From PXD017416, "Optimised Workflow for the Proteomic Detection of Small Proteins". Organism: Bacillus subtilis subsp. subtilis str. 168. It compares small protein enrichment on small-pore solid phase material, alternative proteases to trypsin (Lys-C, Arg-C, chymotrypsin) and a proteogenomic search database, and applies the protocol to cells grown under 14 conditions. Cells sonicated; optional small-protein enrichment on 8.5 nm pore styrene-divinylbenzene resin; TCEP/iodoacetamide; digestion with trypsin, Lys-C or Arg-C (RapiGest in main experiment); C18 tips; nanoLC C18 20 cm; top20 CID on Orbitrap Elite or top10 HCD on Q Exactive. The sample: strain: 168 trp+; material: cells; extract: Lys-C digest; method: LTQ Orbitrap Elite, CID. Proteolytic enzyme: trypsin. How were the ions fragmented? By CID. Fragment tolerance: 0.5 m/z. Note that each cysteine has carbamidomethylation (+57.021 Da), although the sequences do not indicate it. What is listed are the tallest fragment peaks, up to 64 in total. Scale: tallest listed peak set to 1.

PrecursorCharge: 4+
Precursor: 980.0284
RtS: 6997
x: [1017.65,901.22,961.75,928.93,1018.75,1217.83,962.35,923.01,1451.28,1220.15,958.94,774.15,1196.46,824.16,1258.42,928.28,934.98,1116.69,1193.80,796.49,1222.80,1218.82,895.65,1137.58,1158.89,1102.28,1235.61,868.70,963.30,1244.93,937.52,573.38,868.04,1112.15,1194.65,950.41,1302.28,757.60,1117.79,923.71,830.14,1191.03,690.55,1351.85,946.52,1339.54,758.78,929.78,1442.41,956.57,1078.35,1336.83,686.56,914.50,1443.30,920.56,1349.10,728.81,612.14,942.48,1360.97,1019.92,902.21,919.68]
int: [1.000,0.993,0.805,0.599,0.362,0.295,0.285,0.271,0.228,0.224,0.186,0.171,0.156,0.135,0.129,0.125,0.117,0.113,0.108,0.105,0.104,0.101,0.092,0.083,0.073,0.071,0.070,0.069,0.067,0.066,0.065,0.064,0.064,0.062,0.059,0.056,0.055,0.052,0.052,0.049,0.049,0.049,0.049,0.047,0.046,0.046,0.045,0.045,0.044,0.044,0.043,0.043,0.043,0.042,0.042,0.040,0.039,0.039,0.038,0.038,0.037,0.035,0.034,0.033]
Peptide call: [Carbamyl]-HGVVHYAVANMPGAVPRTSTIALTNVTVPYALQIANK
Confidence: 35%
Runners-up: none of these (65%)
Precursor neutral mass: 3916.084 Da
Ion assignments: y6 = 686.56, y7 = 757.60, y8 = 920.56, y9 = 1017.65, y10 = 1116.69, y11 = 1217.83, b11 = 1222.80, b15^2 = 774.15, b23^2 = 1193.80, b23^3 = 796.49, b27^3 = 934.98, b34^3 = 1196.46, b22^2 or y21^2 = 1137.58, y9 iso1 = 1018.75, y10 iso1 = 1117.79, y11 iso1 = 1218.82